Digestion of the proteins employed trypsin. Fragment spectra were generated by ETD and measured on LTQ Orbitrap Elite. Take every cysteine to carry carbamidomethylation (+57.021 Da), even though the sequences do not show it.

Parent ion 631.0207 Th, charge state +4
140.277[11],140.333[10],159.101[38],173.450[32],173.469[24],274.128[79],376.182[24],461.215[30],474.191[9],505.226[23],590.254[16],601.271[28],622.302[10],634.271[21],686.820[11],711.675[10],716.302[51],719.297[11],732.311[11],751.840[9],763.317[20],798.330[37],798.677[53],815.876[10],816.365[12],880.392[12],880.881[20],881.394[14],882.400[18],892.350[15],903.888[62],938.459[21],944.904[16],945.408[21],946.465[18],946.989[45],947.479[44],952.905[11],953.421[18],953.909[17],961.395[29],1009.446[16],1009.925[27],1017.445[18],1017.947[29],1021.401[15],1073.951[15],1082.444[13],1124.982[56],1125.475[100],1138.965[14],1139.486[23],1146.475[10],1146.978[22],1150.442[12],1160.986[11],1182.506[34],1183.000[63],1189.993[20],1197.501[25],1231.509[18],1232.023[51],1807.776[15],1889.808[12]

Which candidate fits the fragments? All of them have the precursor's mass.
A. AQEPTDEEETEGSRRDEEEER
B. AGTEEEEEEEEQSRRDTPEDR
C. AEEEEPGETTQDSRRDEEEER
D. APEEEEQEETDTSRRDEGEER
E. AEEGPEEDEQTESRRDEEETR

The peptide is AGTEEEEEEEEQSRRDTPEDR (B).

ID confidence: near certain, 99%
Peak annotations: 1125.475 -> c19^2+ isotope | 274.128 -> z2 | 1183.000 -> c20^2+ isotope | 903.888 -> c15^2+ | 1124.982 -> c19^2+ | 716.302 -> z6 | 159.101 -> z1 | 1182.506 -> c20^2+ | 961.395 -> c16^2+ | 601.271 -> z5 | 376.182 -> c4 | 505.226 -> c5 | 945.408 -> z15^2+ isotope | 634.271 -> c6 | 763.317 -> c7 | 1009.446 -> z16^2+ | 944.904 -> z15^2+ | 1073.951 -> z17^2+ | 892.350 -> c8 | 1021.401 -> c9 | 880.392 -> z14^2+ | 1889.808 -> z15+H | 1150.442 -> c10 | 686.820 -> z11^2+ | 622.302 -> z10^2+ | 815.876 -> z13^2+